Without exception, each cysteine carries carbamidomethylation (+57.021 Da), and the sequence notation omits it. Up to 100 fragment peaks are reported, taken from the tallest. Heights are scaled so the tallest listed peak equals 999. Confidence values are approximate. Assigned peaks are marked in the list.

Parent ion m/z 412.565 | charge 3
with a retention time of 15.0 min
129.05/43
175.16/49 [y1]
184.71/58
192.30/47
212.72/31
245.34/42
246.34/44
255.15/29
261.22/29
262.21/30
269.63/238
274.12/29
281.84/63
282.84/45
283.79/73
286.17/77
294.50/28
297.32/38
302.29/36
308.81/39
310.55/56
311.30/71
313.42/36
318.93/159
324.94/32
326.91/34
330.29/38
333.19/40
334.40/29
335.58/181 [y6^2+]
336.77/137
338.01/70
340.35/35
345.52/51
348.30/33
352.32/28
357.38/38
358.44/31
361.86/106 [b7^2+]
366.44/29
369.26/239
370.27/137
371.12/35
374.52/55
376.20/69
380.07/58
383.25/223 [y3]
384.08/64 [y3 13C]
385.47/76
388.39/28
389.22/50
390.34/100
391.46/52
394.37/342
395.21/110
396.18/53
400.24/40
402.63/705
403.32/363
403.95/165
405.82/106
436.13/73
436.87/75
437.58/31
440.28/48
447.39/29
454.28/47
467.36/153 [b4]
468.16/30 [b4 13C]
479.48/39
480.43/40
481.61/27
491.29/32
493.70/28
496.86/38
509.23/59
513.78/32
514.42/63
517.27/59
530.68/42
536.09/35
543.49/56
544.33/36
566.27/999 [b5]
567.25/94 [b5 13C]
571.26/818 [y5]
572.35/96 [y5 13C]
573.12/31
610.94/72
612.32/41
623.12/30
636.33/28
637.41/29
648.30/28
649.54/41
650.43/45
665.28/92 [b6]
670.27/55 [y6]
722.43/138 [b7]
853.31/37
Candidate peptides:
#1 VRPNVVGMHAR, probability 99%
Modified residues: none | Bonds covered: 6 of 10 | Source protein: Aldehyde-alcohol dehydrogenase (C8U37_1337, A0A2T5I843) | Organism: Trichococcus patagoniensis | Cleavage: one end was not made by the enzyme | Order not shown by the fragments: V1-N4, H9-A10

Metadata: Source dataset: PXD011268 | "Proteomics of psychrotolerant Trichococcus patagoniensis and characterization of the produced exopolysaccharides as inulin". The biological source of the sample is Trichococcus patagoniensis. The digestion used trypsin. Which instrument and fragmentation? LTQ Orbitrap and CID. Fragments were measured at unit resolution, so match them within 0.5 m/z.